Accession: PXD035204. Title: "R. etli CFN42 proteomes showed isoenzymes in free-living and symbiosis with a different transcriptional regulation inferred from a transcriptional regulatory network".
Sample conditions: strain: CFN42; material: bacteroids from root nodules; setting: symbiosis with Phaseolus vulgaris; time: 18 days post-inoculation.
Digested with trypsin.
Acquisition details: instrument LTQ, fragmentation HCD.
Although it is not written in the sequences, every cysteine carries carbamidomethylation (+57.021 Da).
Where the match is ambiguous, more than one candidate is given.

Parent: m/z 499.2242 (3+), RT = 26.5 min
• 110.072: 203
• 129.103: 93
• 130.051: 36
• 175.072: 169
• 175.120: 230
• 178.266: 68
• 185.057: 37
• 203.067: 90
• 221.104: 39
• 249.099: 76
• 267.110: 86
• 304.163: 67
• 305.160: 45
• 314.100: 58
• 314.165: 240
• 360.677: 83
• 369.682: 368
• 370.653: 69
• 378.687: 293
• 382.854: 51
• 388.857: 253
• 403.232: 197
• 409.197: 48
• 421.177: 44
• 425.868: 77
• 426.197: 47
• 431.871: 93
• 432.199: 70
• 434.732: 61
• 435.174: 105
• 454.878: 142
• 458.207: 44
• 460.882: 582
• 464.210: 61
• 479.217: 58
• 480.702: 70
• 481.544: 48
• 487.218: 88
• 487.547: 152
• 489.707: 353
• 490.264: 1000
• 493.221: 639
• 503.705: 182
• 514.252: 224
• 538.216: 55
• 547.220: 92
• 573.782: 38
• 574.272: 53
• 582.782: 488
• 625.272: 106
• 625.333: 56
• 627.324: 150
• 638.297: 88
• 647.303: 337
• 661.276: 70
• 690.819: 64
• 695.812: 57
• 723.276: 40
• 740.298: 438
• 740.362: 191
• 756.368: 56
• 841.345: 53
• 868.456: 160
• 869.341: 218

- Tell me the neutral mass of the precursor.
  The expression (m/z − 1.00728) × 3 evaluates to 1494.651 Da.

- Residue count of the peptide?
  Peptide length = 12 residues.

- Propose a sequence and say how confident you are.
  DSEHRDEHSVER, probability 0.99

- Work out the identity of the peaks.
  175.120 (y1) | 304.163 (y2) | 403.232 (y3) | 490.264 (y4) | 627.324 (y5) | 314.165 (y5^2) | 756.368 (y6) | 378.687 (y6^2) | 514.252 (y8^2) | 582.782 (y9^2) | 388.857 (y9^3) | 647.303 (y10^2) | 431.871 (y10^3) | 690.819 (y11^2) | 460.882 (y11^3) | 203.067 (b2) | 625.272 (b5) | 740.298 (b6) | 370.653 (b6^2) | 869.341 (b7) | 435.174 (b7^2) | 503.705 (b8^2) | 547.220 (b9^2) | 661.276 (b11^2) | 305.160 (y5-H2O^2) | 369.682 (y6-H2O^2) | 573.782 (y9-H2O^2) | 574.272 (y9-NH3^2) | 638.297 (y10-H2O^2) | 185.057 (b2-H2O) | 314.100 (b3-H2O) | 723.276 (b6-NH3) | 538.216 (b9-H2O^2) | 175.072 (a2) | 841.345 (a7) | 493.221 (precursor-H2O^3) | 249.099 (EH-H2O internal) | 267.110 (EH internal) | 409.197 (HRD internal) | 110.072 (imm(H))